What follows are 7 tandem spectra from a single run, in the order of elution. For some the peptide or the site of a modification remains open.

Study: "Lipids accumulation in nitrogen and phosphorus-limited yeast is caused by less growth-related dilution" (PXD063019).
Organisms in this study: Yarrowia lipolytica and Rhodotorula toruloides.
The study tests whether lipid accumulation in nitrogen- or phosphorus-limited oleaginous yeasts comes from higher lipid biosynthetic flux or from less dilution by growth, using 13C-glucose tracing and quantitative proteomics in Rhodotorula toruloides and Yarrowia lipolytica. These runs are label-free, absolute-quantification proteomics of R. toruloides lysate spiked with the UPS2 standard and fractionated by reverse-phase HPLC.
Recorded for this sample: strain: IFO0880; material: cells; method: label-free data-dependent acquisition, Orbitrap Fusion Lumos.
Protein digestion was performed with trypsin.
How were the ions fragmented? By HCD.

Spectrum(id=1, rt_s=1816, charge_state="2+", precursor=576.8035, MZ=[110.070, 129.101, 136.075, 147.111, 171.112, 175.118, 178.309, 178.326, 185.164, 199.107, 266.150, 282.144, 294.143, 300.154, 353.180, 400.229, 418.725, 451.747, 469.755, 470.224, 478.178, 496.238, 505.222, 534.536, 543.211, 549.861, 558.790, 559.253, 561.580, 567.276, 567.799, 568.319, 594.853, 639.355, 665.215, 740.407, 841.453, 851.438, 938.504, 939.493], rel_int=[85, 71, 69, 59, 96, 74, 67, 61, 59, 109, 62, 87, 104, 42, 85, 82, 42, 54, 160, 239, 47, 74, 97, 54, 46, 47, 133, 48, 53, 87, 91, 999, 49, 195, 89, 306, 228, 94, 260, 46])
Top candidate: [+42.0106]-ATPTTAPAPQR (99%)
Share of listed intensity explained: 64%
Residues the ladder does not order: A1-T2, P7-A8, P9-Q10
Peak labels: 175.118 (y1 +R); 400.229 (y3 +PQ); 568.319 (y5 +PA); 639.355 (y6 +A); 740.407 (y7 +T); 841.453 (y8 +T); 938.504 (y9 +P); 469.755 (y9^2); 294.143 (b3-18); 496.238 (b5-18); 567.276 (b6-18); 567.799 (parent-18^2); 171.112 (internal-TP-28); 199.107 (internal-TP); 266.150 (internal-PAP); 282.144 (internal-TPT-18); 300.154 (internal-TPT)

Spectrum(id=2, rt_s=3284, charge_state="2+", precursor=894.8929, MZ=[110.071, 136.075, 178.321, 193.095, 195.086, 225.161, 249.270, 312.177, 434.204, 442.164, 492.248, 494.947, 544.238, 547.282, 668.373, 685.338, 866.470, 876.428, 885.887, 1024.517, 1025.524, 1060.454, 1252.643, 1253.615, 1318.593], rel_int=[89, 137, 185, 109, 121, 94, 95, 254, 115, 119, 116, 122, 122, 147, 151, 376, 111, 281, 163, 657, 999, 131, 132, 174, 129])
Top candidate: HGYIEEFEEIDDHR (60%)
Peak labels: 312.177 (y2 +HR); 1060.454 (y8); 195.086 (b2 +HG); 885.887 (parent-18^2); 110.071 (immonium H); 136.075 (immonium Y)

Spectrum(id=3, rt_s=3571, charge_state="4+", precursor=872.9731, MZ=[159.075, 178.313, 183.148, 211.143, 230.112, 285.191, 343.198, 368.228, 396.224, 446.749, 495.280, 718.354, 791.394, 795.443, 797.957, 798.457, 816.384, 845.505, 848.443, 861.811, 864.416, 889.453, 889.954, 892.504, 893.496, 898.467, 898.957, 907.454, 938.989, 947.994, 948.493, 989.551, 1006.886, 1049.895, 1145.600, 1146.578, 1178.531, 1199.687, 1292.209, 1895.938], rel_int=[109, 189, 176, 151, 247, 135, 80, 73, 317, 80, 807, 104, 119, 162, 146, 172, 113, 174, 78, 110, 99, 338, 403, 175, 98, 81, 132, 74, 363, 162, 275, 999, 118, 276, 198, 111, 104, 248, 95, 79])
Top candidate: TGAIEAVQHPHASNPALTVPLGQPLPPPPNRPSK (90%)
Share of listed intensity explained: 74%
Residues the ladder does not order: T1-G2, E5-H9, P10-A16, L17-T18, P20-Q23, P24-L25, P28-K34
Peak labels: 795.443 (y7); 892.504 (y8 +P); 446.749 (y8^2); 989.551 (y9 +P); 495.280 (y9^2); 1199.687 (y11 +PL); 797.957 (y15^2); 159.075 (b2 +TG); 230.112 (b3 +A); 343.198 (b4 +I); 907.454 (b9); 791.394 (b16^2); 898.467 (b18^2 +LT); 947.994 (b19^2 +V); 1145.600 (b23^2); 889.453 (b9-18); 889.954 (b18-17^2); 938.989 (b19-18^2); 183.148 (internal-PL-28); 211.143 (internal-PL); 396.224 (internal-NPAL); 798.457 (y15^2 M+1); 948.493 (b19^2 M+1)

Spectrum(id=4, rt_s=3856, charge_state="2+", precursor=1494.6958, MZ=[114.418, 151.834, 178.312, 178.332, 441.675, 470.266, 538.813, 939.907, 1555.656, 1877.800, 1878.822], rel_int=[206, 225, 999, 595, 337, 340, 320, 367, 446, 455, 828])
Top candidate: LLQDAGVQQGTPPQPIGDYDDMNTASEK (60%)
Peak labels: 1555.656 (y14); 1877.800 (y17 +PPQ); 470.266 (b4)

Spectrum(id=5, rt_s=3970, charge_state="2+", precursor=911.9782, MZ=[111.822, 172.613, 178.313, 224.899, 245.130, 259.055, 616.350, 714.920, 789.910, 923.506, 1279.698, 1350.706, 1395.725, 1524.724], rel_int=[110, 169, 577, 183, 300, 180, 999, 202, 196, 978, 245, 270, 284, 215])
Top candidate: IMVEADQLPHQFGPLK (90%)
Share of listed intensity explained: 36%
Residues the ladder does not order: I1-M2, V3-E4, A5-L8, P9-K16
Peak labels: 923.506 (y8); 1350.706 (y12); 789.910 (y14^2 +VE); 245.130 (b2 +IM)

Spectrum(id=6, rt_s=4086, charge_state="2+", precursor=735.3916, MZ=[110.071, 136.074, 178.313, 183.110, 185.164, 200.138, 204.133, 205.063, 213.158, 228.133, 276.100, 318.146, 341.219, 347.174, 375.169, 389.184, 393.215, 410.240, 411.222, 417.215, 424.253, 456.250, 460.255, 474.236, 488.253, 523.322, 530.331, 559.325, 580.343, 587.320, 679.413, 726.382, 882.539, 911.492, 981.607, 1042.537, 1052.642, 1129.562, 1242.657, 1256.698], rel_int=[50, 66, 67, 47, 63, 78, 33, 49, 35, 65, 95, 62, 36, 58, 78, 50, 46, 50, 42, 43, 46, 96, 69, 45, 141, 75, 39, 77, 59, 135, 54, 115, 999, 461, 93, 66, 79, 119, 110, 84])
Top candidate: QVLSMPPIINSDR (90%)
Share of listed intensity explained: 30%
Residues the ladder does not order: Q1-V2, P6-R13
Peak labels: 911.492 (y8); 456.250 (y8^2); 1042.537 (y9 +M); 1129.562 (y10 +S); 1242.657 (y11 +L); 228.133 (b2 +QV); 341.219 (b3 +L); 410.240 (b4-18); 411.222 (b4-17); 200.138 (a2); 726.382 (parent-18^2)

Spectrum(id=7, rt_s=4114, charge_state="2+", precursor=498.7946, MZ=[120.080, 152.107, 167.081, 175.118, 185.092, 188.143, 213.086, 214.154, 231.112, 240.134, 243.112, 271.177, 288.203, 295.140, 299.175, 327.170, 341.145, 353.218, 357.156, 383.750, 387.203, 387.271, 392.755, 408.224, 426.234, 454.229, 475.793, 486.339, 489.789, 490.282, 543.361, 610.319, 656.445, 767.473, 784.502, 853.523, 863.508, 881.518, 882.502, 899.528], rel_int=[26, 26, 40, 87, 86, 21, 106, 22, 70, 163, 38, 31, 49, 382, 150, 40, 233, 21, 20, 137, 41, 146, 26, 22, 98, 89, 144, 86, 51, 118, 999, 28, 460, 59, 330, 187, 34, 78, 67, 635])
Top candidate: VNGEIPVLR (25%)
Peak labels: 175.118 (y1 +R); 288.203 (y2 +L); 387.271 (y3 +V); 610.319 (b6); 271.177 (y2-17); 489.789 (parent-18^2); 490.282 (parent-17^2)